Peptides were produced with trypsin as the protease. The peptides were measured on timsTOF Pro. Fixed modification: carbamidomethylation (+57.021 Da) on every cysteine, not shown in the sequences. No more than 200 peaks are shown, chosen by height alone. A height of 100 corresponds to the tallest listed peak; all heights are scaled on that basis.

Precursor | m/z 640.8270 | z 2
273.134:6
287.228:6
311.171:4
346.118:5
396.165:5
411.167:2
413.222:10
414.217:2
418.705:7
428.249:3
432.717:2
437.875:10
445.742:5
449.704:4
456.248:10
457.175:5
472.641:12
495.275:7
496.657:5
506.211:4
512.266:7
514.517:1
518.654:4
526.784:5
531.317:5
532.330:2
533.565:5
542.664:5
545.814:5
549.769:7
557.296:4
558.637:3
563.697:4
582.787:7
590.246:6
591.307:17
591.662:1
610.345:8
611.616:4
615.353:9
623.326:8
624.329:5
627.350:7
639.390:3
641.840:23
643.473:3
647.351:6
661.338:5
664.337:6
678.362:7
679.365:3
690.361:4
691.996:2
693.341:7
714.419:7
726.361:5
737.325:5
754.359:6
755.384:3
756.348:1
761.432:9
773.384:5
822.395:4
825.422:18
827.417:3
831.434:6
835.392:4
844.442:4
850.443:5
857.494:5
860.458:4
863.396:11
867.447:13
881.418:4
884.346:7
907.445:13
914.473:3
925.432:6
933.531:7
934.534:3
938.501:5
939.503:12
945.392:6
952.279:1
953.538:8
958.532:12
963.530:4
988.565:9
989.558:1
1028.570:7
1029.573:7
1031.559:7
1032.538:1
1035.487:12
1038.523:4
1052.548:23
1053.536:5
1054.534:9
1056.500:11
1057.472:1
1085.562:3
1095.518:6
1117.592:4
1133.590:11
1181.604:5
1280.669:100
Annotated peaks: 531.317 -> y4, 678.362 -> y5, 825.422 -> y6, 413.222 -> y6++, 938.501 -> y7, 1052.548 -> y8, 526.784 -> y8++, 1181.604 -> y9, 591.307 -> y9++, 456.248 -> b4, 661.338 -> y5-NH3, 761.432 -> y6-CH4SO, 988.565 -> y8-CH4SO, 582.787 -> y9-NH3++, 428.249 -> a4, 1280.669 -> p, 679.365 -> y5 isotope
Sequences that fit:
1) VENIFM[+15.9949]LDRK	confident
Mods: oxidation on M6 | Calculated mass: 1279.6595 Da | Intensity explained: 32%